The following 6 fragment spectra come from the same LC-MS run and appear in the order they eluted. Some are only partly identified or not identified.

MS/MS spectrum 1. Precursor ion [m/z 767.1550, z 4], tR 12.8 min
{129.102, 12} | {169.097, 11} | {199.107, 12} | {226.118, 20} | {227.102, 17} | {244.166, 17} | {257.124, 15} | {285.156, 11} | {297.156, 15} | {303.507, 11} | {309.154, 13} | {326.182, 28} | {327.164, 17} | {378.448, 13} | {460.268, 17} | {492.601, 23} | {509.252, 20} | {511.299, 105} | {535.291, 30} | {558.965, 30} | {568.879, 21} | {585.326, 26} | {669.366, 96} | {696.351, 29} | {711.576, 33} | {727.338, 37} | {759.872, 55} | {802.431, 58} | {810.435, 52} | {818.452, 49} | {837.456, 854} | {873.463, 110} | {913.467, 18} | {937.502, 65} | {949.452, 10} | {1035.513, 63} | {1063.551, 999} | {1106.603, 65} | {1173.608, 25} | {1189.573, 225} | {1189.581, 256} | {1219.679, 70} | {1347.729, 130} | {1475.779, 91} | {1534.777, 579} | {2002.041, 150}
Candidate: KEQAKPQPAQLQQQAAQQPEPASAPAPAR as its M+1 isotope
ID confidence: secure
Lower-ranked matches: none found
Mods: none
From protein: Uncharacterized protein (CHLRE_07g329000v5, A8IHE9)
Protein positions: 15-43
Protein's organism: Chlamydomonas reinhardtii
What each peak is:
{129.102, 12} ? | {169.097, 11} internal PA | {199.107, 12} internal PE-CO | {226.118, 20} internal PQ | {227.102, 17} internal PE | {244.166, 17} ? | {257.124, 15} internal QQ | {285.156, 11} ? | {297.156, 15} internal QPA | {303.507, 11} ? | {309.154, 13} ? | {326.182, 28} y3-NH3 | {327.164, 17} internal PASA | {378.448, 13} ? | {460.268, 17} ? | {492.601, 23} b13+++ | {509.252, 20} ? | {511.299, 105} y5 | {535.291, 30} b14+++ | {558.965, 30} b15+++ | {568.879, 21} ? | {585.326, 26} b5 | {669.366, 96} y7 | {696.351, 29} ? | {711.576, 33} ? | {727.338, 37} ? | {759.872, 55} ? | {802.431, 58} b14++ | {810.435, 52} b7 | {818.452, 49} ? | {837.456, 854} y9 | {873.463, 110} b16++ | {913.467, 18} ? | {937.502, 65} b17++ | {949.452, 10} ? | {1035.513, 63} y20-NH3++ | {1063.551, 999} y11 | {1106.603, 65} b10 | {1173.608, 25} y12-H2O | {1189.573, 225} ? | {1189.581, 256} ? | {1219.679, 70} b11 | {1347.729, 130} b12 | {1475.779, 91} b13 | {1534.777, 579} ? | {2002.041, 150} b18

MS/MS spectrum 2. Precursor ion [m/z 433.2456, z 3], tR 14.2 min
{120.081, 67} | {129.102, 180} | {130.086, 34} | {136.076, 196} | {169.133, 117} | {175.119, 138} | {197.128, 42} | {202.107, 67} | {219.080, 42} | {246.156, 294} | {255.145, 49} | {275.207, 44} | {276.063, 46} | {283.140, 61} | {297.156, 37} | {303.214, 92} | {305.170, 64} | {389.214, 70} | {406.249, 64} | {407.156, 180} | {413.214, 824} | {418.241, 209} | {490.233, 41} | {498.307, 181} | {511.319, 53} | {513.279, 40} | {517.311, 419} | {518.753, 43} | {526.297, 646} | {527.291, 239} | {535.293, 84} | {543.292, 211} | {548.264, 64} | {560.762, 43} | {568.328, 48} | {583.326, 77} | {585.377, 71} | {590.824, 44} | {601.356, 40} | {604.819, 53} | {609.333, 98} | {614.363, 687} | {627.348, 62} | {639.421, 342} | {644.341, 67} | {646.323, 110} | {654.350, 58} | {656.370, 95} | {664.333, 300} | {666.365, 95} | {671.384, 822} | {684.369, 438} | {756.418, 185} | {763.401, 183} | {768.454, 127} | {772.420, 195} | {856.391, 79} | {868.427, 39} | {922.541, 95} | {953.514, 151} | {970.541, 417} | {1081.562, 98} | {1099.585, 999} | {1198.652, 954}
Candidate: (fo)-RVEITGPVDRK
ID confidence: favoured
Lower-ranked matches: none found
What each peak is:
{120.081, 67} ? | {129.102, 180} y1-H2O | {130.086, 34} y1-NH3 | {136.076, 196} ? | {169.133, 117} internal PV-CO | {175.119, 138} ? | {197.128, 42} internal PV | {202.107, 67} ? | {219.080, 42} ? | {246.156, 294} ? | {255.145, 49} ? | {275.207, 44} ? | {276.063, 46} ? | {283.140, 61} ? | {297.156, 37} ? | {303.214, 92} y2 | {305.170, 64} b5-H2O++ | {389.214, 70} ? | {406.249, 64} ? | {407.156, 180} ? | {413.214, 824} b3 | {418.241, 209} y3 | {490.233, 41} ? | {498.307, 181} a4 | {511.319, 53} ? | {513.279, 40} ? | {517.311, 419} y4 | {518.753, 43} ? | {526.297, 646} b4 | {527.291, 239} ? | {535.293, 84} ? | {543.292, 211} ? | {548.264, 64} ? | {560.762, 43} ? | {568.328, 48} ? | {583.326, 77} ? | {585.377, 71} ? | {590.824, 44} ? | {601.356, 40} ? | {604.819, 53} ? | {609.333, 98} b5-H2O | {614.363, 687} y5 | {627.348, 62} b5 | {639.421, 342} ? | {644.341, 67} ? | {646.323, 110} ? | {654.350, 58} ? | {656.370, 95} a6 | {664.333, 300} ? | {666.365, 95} ? | {671.384, 822} y6 | {684.369, 438} b6 | {756.418, 185} ? | {763.401, 183} ? | {768.454, 127} ? | {772.420, 195} ? | {856.391, 79} ? | {868.427, 39} ? | {922.541, 95} ? | {953.514, 151} ? | {970.541, 417} ? | {1081.562, 98} ? | {1099.585, 999} ? | {1198.652, 954} ?

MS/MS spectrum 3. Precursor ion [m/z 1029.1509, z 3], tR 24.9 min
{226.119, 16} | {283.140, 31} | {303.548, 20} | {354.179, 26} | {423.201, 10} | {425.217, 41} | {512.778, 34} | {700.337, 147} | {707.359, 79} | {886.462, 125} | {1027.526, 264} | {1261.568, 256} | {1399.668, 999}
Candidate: LYQGGAGAGGM(ox)PGGAPGAGAAPSGGSGAGPKIEEVD as its M+1 isotope
ID confidence: uncertain
Lower-ranked matches: none found
What each peak is:
{226.119, 16} internal GAP | {283.140, 31} internal PGGA | {303.548, 20} ? | {354.179, 26} internal PGAGA | {423.201, 10} ? | {425.217, 41} internal PGAGAA | {512.778, 34} ? | {700.337, 147} y15++ | {707.359, 79} ? | {886.462, 125} y8 | {1027.526, 264} ? | {1261.568, 256} b15 | {1399.668, 999} y15

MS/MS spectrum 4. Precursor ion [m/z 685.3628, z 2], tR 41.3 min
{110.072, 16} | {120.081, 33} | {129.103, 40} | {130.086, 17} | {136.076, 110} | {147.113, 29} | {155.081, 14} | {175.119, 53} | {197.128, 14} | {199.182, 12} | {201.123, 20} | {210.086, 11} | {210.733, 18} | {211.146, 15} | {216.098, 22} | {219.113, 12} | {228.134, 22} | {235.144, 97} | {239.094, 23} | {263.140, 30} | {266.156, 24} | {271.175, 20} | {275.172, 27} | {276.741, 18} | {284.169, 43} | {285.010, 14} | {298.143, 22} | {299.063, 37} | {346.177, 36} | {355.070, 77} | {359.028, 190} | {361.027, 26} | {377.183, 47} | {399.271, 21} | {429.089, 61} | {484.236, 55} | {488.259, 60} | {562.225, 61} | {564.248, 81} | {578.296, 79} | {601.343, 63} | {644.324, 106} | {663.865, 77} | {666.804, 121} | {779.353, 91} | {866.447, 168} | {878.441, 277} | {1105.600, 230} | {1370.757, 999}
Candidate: YVNINYLGFHK as its M+2 isotope
ID confidence: secure
Lower-ranked matches: none found
Mods: none
From protein: SPX domain-containing protein (CHLRE_09g402775v5, A0A2K3DF66)
Protein positions: 128-138
Protein's organism: Chlamydomonas reinhardtii
What each peak is:
{110.072, 16} imm H | {120.081, 33} imm F | {129.103, 40} y1-H2O | {130.086, 17} y1-NH3 | {136.076, 110} imm Y | {147.113, 29} y1 | {155.081, 14} ? | {175.119, 53} ? | {197.128, 14} ? | {199.182, 12} ? | {201.123, 20} ? | {210.086, 11} ? | {210.733, 18} ? | {211.146, 15} ? | {216.098, 22} ? | {219.113, 12} ? | {228.134, 22} ? | {235.144, 97} a2 | {239.094, 23} ? | {263.140, 30} b2 | {266.156, 24} ? | {271.175, 20} ? | {275.172, 27} ? | {276.741, 18} ? | {284.169, 43} y2 | {285.010, 14} ? | {298.143, 22} ? | {299.063, 37} ? | {346.177, 36} ? | {355.070, 77} ? | {359.028, 190} ? | {361.027, 26} ? | {377.183, 47} b3 | {399.271, 21} ? | {429.089, 61} ? | {484.236, 55} ? | {488.259, 60} y4 | {562.225, 61} ? | {564.248, 81} ? | {578.296, 79} ? | {601.343, 63} y5 | {644.324, 106} ? | {663.865, 77} ? | {666.804, 121} ? | {779.353, 91} ? | {866.447, 168} ? | {878.441, 277} y7 | {1105.600, 230} y9 | {1370.757, 999} ?

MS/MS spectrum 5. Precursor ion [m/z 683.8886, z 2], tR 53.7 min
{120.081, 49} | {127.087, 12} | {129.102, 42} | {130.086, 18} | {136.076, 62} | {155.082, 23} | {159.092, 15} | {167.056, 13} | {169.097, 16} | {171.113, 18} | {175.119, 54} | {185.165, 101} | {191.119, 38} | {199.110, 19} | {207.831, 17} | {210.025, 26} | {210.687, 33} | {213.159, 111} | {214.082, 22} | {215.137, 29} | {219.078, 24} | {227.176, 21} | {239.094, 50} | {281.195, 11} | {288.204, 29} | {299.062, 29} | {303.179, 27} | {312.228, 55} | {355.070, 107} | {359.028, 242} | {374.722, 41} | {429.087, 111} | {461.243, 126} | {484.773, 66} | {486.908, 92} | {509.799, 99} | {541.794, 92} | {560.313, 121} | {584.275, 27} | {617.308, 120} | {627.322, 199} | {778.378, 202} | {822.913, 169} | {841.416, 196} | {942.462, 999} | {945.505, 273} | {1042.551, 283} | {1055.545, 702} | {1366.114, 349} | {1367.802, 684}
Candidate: LVVITDVID(-h2o)QNR
ID confidence: probable
Lower-ranked matches: none found
Mods: dehydration on D9
From protein: Large ribosomal subunit protein eL14 domain-containing protein (CHLRE_17g701200v5, A8IQE3)
Protein positions: 24-35
Protein's organism: Chlamydomonas reinhardtii
What each peak is:
{120.081, 49} ? | {127.087, 12} ? | {129.102, 42} ? | {130.086, 18} ? | {136.076, 62} ? | {155.082, 23} ? | {159.092, 15} ? | {167.056, 13} ? | {169.097, 16} ? | {171.113, 18} ? | {175.119, 54} y1 | {185.165, 101} a2 | {191.119, 38} ? | {199.110, 19} ? | {207.831, 17} ? | {210.025, 26} ? | {210.687, 33} ? | {213.159, 111} b2 | {214.082, 22} ? | {215.137, 29} ? | {219.078, 24} ? | {227.176, 21} ? | {239.094, 50} ? | {281.195, 11} ? | {288.204, 29} ? | {299.062, 29} ? | {303.179, 27} ? | {312.228, 55} b3 | {355.070, 107} ? | {359.028, 242} ? | {374.722, 41} ? | {429.087, 111} ? | {461.243, 126} ? | {484.773, 66} ? | {486.908, 92} ? | {509.799, 99} ? | {541.794, 92} ? | {560.313, 121} ? | {584.275, 27} ? | {617.308, 120} ? | {627.322, 199} y5 | {778.378, 202} ? | {822.913, 169} ? | {841.416, 196} y7 | {942.462, 999} y8 | {945.505, 273} ? | {1042.551, 283} ? | {1055.545, 702} y9 | {1366.114, 349} ? | {1367.802, 684} ?

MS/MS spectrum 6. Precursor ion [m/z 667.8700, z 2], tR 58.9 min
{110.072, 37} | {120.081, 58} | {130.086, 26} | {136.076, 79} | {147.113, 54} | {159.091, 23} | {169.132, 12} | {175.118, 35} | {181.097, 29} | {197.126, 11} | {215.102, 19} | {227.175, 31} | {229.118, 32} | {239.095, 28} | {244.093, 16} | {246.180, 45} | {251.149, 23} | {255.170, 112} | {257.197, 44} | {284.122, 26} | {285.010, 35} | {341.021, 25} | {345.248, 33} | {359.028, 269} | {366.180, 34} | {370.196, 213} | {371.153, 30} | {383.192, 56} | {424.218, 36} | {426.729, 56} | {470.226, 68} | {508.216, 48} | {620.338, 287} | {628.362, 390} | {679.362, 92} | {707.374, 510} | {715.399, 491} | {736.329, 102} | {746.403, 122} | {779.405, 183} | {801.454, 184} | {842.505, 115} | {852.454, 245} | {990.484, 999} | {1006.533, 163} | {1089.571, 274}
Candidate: (fo)-LIDLHSPADVVK
ID confidence: probable
Lower-ranked matches: none found
Mods: formylation on the N-terminus
From protein: Small ribosomal subunit protein uS10 domain-containing protein (CHLRE_16g660150v5, A0A2K3CTK0)
Protein positions: 90-101
Protein's organism: Chlamydomonas reinhardtii
What each peak is:
{110.072, 37} imm H | {120.081, 58} ? | {130.086, 26} y1-NH3 | {136.076, 79} ? | {147.113, 54} y1 | {159.091, 23} ? | {169.132, 12} ? | {175.118, 35} ? | {181.097, 29} ? | {197.126, 11} ? | {215.102, 19} internal DV | {227.175, 31} a2 | {229.118, 32} internal ID | {239.095, 28} ? | {244.093, 16} ? | {246.180, 45} y2 | {251.149, 23} internal LH | {255.170, 112} b2 | {257.197, 44} ? | {284.122, 26} internal PAD | {285.010, 35} ? | {341.021, 25} ? | {345.248, 33} y3 | {359.028, 269} ? | {366.180, 34} ? | {370.196, 213} b3 | {371.153, 30} internal SPAD | {383.192, 56} internal PADV | {424.218, 36} ? | {426.729, 56} y8++ | {470.226, 68} ? | {508.216, 48} ? | {620.338, 287} b5 | {628.362, 390} y6 | {679.362, 92} ? | {707.374, 510} b6 | {715.399, 491} y7 | {736.329, 102} ? | {746.403, 122} ? | {779.405, 183} ? | {801.454, 184} ? | {842.505, 115} ? | {852.454, 245} y8 | {990.484, 999} b9 | {1006.533, 163} ? | {1089.571, 274} ?

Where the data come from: organism=Chlamydomonas reinhardtii. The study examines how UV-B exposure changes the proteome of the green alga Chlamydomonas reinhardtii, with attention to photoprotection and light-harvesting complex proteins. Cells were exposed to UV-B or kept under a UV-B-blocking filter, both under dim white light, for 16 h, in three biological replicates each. The sample: material: cells, membrane-enriched pellet; treatment: control (UV-B blocked); time: 16 h; medium: High Salt Medium. The protease used was trypsin. The mass spectrometer was Q Exactive HF.